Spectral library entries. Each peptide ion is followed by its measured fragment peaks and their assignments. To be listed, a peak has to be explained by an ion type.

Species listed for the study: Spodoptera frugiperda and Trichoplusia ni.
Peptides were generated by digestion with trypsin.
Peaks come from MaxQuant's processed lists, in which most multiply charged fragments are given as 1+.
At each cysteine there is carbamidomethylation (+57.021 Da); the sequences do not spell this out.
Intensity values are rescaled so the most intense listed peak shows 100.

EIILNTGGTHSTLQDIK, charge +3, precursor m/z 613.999
  110.072	12 H immonium
  129.102	31 y1-H2O
  130.086	23 y1-NH3
  147.113	46 y1
  188.103	7 internal-NT-CO
  199.181	35 internal-II-CO
  215.139	100 a2
  216.098	12 internal-NT
  225.123	10 b2-H2O
  227.175	17 internal-II
  228.134	11 internal-LN
  242.186	6 y2-H2O
  243.134	34 b2
  244.093	6 internal-QD
  260.197	55 y2
  338.209	10 b3-H2O
  375.225	8 y3
  717.415	6 y6
  804.445	15 y7
  941.505	16 y8
  1156.597	20 y11
  1239.633	8 y12-H2O
  1257.645	19 y12
  1354.665	12 y13-NH3
  1371.686	16 y13
  1484.768	10 y14
ID confidence: secure, 99%

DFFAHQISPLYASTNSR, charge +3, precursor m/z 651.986
  110.072	48 H immonium
  120.081	100 F immonium
  136.076	92 Y immonium
  175.119	31 y1
  183.149	23 internal-PL-CO
  211.144	12 internal-PL
  235.107	36 a2
  263.102	13 b2
  477.242	12 y4
  564.273	46 y5
  618.266	11 b5
  635.309	59 y6
  746.323	23 b6
  798.374	58 y7
  859.408	15 b7
  911.453	11 y8
  928.429	25 b8-H2O
  946.435	17 b8
  1008.510	11 y9
ID confidence: secure, 99%

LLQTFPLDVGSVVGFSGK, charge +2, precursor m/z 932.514
  120.081	24 F immonium
  199.180	48 a2
  204.134	13 y2
  212.103	62 internal-QT-H2O
  227.175	34 b2
  230.113	32 internal-QT
  231.113	12 internal-TF-H2O
  242.150	21 internal-LQ
  249.123	19 internal-TF
  291.166	33 y3
  325.187	30 internal-LQT-H2O
  326.169	51 internal-PLD
  343.197	16 internal-LQT
  355.234	27 b3
  425.239	16 internal-PLDV
  456.282	11 b4
  495.256	51 y5
  569.293	11 internal-PLDVGS
  594.324	43 y6
  693.392	12 y7
  780.424	10 y8
  837.445	37 y9
  936.513	26 y10
  1051.541	19 y11
  1261.677	100 y13
  1408.745	14 y14
ID confidence: secure, 99%

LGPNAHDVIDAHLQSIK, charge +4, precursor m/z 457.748
  110.072	100 H immonium
  127.087	23 internal-GP-CO
  129.102	53 y1-H2O
  130.086	52 y1-NH3
  143.118	24 a2
  147.113	58 y1
  155.081	10 internal-GP
  171.113	25 b2
  181.109	11 internal-AH-CO
  209.103	32 internal-AH
  212.103	17 internal-PN
  253.093	17 internal-HD
  260.197	9 y2
  283.141	13 internal-PNA
  324.129	15 internal-AHD
  347.229	16 y3
  475.288	14 y4
  535.226	30 internal-PNAHD
  588.371	40 y5
  634.294	20 internal-PNAHDV
  725.430	45 y6
  796.467	48 y7
  911.494	26 y8
  1024.578	17 y9
  1240.604	9 b12
  1375.735	17 y12
  1560.813	10 y14
ID confidence: secure, 99%

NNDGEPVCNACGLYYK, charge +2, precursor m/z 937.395
  129.102	15 y1-H2O
  130.087	10 y1-NH3
  136.076	18 Y immonium
  147.113	22 y1
  169.134	23 internal-PV-CO
  187.072	8 internal-GE
  197.128	11 internal-PV
  212.067	32 b2-NH3
  229.093	47 b2
  230.077	12 internal-ND
  310.176	25 y2
  327.093	18 b3-NH3
  344.120	20 b3
  346.117	8 internal-CNA
  357.159	12 internal-PVC
  384.115	16 b4-NH3
  401.141	17 b4
  471.203	8 internal-PVCN
  473.240	22 y3
  513.158	9 b5-NH3
  542.239	15 internal-PVCNA
  643.346	18 y5
  803.375	24 y6
  874.411	18 y7
  988.452	14 y8
  1148.485	43 y9
  1344.608	100 y11
ID confidence: secure, 99%